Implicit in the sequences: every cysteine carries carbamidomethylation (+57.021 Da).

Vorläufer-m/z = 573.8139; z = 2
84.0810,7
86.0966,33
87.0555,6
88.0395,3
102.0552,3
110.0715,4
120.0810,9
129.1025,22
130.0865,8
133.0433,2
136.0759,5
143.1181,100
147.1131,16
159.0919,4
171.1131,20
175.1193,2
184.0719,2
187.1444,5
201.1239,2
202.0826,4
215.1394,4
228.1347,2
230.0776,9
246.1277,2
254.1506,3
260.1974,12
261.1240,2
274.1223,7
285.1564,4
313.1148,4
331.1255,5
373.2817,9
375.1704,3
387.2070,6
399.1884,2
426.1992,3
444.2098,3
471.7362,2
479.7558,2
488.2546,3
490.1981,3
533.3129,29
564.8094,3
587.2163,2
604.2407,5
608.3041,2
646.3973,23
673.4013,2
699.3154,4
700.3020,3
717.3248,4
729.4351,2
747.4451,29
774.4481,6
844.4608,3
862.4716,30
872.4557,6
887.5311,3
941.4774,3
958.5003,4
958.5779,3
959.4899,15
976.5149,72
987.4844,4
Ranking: {"GINDTICLLK": "99%"}
Calculated monoisotopic mass: 1145.6114 Da
Matched intensity: 85%
Bonds covered: 8 of 9
Residues the ladder does not order: G1-I2
Peaks accounted for:
| m/z | ion |
|---|---|
| 147.1131 | y1 |
| 260.1974 | y2 |
| 373.2817 | y3 |
| 533.3129 | y4 |
| 646.3973 | y5 |
| 747.4451 | y6 |
| 862.4716 | y7 |
| 976.5149 | y8 |
| 171.1131 | b2 |
| 285.1564 | b3 |
| 129.1025 | y1-H2O |
| 130.0865 | y1-NH3 |
| 729.4351 | y6-H2O |
| 844.4608 | y7-H2O |
| 958.5003 | y8-H2O |
| 959.4899 | y8-NH3 |
| 479.7558 | y8-H2O++ |
| 143.1181 | a2 |
| 564.8094 | precursor-H2O++ |
| 187.1444 | internal-TI-CO |
| 202.0826 | internal-ND-CO |
| 215.1394 | internal-TI |
| 228.1347 | internal-IN |
| 230.0776 | internal-ND |
| 246.1277 | internal-IC-CO |
| 274.1223 | internal-IC |
| 313.1148 | internal-NDT-H2O |
| 331.1255 | internal-NDT |
| 375.1704 | internal-TIC |
| 387.2070 | internal-ICL |
| 444.2098 | internal-INDT |
| 488.2546 | internal-TICL |
| 490.1981 | internal-DTIC |
| 84.0810 | imm K-NH3 |
| 86.0966 | imm L/I |
| 87.0555 | imm N |
| 88.0395 | imm D |
| 133.0433 | imm C(cam) |

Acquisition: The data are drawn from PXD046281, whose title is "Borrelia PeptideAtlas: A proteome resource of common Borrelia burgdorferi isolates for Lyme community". organism=Borreliella burgdorferi. Recorded for this sample: run type: fraction series; strain: B31-5A4; extract: total proteome, high pH reversed-phase fractionation; fraction: fraction 7.